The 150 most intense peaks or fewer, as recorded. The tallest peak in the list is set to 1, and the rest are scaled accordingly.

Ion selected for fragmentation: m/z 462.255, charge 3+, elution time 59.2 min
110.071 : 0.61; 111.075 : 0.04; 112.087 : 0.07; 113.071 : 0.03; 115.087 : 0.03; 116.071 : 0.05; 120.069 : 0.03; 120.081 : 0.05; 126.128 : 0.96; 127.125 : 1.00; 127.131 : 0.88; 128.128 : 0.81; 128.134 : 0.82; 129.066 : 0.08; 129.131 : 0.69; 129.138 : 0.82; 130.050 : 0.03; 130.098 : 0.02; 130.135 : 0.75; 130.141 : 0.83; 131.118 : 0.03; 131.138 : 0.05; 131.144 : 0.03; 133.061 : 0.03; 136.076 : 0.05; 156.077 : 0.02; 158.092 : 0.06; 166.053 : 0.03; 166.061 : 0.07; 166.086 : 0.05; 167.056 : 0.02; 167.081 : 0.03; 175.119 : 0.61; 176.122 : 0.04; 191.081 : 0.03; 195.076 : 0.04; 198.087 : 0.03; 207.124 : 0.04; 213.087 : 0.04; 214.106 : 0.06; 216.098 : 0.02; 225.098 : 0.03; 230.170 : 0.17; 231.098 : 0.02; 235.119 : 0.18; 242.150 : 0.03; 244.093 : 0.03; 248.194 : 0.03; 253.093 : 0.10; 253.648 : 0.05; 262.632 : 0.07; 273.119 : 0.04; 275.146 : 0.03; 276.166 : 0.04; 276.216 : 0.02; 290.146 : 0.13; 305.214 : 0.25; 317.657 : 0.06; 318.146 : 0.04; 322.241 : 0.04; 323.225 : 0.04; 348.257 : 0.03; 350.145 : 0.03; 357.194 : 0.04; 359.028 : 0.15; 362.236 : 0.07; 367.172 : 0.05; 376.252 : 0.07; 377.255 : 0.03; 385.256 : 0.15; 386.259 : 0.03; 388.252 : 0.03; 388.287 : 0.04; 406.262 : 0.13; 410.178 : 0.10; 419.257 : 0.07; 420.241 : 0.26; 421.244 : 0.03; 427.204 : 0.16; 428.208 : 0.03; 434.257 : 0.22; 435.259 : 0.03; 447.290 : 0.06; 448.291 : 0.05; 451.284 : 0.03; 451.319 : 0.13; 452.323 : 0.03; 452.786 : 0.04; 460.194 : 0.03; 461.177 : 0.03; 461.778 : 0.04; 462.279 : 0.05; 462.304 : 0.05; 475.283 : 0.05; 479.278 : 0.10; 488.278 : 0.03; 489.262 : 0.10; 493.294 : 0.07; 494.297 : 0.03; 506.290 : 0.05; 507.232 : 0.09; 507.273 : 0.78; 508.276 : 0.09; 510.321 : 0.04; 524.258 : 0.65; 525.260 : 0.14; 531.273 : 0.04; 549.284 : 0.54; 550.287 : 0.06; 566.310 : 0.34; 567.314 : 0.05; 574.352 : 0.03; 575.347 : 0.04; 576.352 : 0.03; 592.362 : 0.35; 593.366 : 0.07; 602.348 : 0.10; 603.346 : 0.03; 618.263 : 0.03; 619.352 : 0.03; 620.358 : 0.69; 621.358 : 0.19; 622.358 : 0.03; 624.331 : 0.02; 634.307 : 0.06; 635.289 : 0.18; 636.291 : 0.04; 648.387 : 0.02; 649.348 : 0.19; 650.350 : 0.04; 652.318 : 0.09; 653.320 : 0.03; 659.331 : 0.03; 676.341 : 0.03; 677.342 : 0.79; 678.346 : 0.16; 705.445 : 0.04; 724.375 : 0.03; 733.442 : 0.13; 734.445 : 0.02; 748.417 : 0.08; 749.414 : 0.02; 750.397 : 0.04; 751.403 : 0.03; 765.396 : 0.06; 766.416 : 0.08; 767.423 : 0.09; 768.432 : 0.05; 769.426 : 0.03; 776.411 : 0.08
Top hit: [+304.2071]-DSLIQPHDR - confident
Formula: C53[13C]7H98N16[15N]2O19
Bonds covered: 8 of 8
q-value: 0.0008
From protein: Inner nuclear membrane protein Man1 (LEMD3, Q9Y2U8)
Protein positions: 701-709
Taxon: Homo sapiens
Precursor neutral mass: 1383.743 Da
Order taken from the database: none
Peak labels: imm. H = 110.071 | imm. H isotope = 111.075 | imm. R-NH3 = 112.087 | reporter = 126.128 | reporter = 127.125 | reporter = 127.131 | reporter = 128.128 | reporter = 128.134 | reporter = 129.131 | reporter = 129.138 | reporter = 130.135 | reporter = 130.141 | reporter = 131.138 | reporter = 131.144 | y(1)-NH3 = 158.092 | y(1) = 175.119 | y(1) isotope = 176.122 | internal PH-CO = 207.124 | y(3) 2+ = 214.106 | internal HD-CO = 225.098 | internal PH = 235.119 | internal IQ = 242.150 | internal HD = 253.093 | y(4) 2+ = 262.632 | y(2)-NH3 = 273.119 | y(2) = 290.146 | whole tag = 305.214 | y(5)-H2O 2+ = 317.657 | y(5)-NH3 2+ = 318.146 | internal PHD = 350.145 | y(3)-NH3 = 410.178 | b(1) = 420.241 | b(1) isotope = 421.244 | y(3) = 427.204 | y(3) isotope = 428.208 | a(2) = 479.278 | b(2)-H2O = 489.262 | y(4)-NH3 = 507.232 | b(2) = 507.273 | b(2) isotope = 508.276 | y(4) = 524.258 | y(4) isotope = 525.260 | a(3) = 592.362 | a(3) isotope = 593.366 | b(3)-H2O = 602.348 | b(3)-H2O isotope = 603.346 | b(3) = 620.358 | b(3) isotope = 621.358 | b(3) 2nd isotope = 622.358 | y(5)-H2O = 634.307 | y(5)-NH3 = 635.289 | y(5)-NH3 isotope = 636.291 | y(5) = 652.318 | y(5) isotope = 653.320 | a(4) = 705.445 | b(4) = 733.442 | b(4) isotope = 734.445 | y(6) = 765.396

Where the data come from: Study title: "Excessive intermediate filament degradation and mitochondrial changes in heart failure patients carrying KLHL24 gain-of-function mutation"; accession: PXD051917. The sample analysed here came from Homo sapiens. Proteins were subjected to digestion with trypsin. The peptide ions were fragmented by HCD; the mass spectrometer was Orbitrap Exploris 480.